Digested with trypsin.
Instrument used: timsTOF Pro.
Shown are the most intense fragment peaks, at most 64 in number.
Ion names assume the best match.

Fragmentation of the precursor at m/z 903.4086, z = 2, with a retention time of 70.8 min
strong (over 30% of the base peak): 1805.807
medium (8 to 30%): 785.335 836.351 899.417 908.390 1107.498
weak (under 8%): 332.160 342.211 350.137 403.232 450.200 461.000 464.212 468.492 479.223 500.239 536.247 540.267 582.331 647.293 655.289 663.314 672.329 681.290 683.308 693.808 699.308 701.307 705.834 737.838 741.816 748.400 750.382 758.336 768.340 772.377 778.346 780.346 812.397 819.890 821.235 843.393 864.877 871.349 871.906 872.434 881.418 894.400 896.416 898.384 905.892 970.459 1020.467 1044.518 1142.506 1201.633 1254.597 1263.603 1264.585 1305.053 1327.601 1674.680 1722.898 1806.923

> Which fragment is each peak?
403.232: y3 +LDR
836.351: y7
1020.467: y9 +IA
1107.498: y10 +S
1327.601: y12 +GY
737.838: y13^2 +F
332.160: b3 +SPF
479.223: b4 +F
536.247: b5 +G
699.308: b6 +Y
899.417: b8 +SI
970.459: b9 +A
500.239: y4-H2O
843.393: y8-CH4SO
655.289: y12-H2O^2
705.834: y13-CH4SO^2
681.290: b6-H2O
768.340: b7-H2O
881.418: b8-H2O
894.400: parent-H2O^2
1805.807: parent

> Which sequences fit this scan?
* SPFFGYSIAGNM(+15.99)DLDR: confident